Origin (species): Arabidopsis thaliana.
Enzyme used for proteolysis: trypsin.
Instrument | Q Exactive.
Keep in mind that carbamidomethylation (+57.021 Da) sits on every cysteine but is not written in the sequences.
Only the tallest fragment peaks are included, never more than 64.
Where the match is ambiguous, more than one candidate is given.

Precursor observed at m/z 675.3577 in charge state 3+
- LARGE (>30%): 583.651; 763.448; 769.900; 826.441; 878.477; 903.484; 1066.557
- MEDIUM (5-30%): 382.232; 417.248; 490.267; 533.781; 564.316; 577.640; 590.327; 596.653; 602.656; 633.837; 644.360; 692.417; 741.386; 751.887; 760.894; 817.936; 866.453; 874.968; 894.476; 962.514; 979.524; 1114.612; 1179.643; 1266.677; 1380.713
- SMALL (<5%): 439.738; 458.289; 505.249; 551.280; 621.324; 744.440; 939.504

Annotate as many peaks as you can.
y3 = 417.25; y4 = 564.32; y5 = 692.42; y6 = 763.45; y6 2+ = 382.23; y7 = 878.48; y7 2+ = 439.74; y8 = 979.52; y8 2+ = 490.27; y9 = 1066.56; y9 2+ = 533.78; y10 = 1179.64; y10 2+ = 590.33; y11 = 1266.68; y11 2+ = 633.84; y12 = 1380.71; y13 2+ = 741.39; y14 2+ = 769.90; y15 2+ = 826.44; y16 2+ = 874.97; y16 3+ = 583.65; y17 2+ = 903.48; y17 3+ = 602.66; y8-NH3 = 962.51; y14-H2O 2+ = 760.89; y15-NH3 2+ = 817.94; y16-NH3 2+ = 866.45; y17-H2O 2+ = 894.48

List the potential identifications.
FAGPLGTNSISTN(+0.98)AKFEIR - 0.99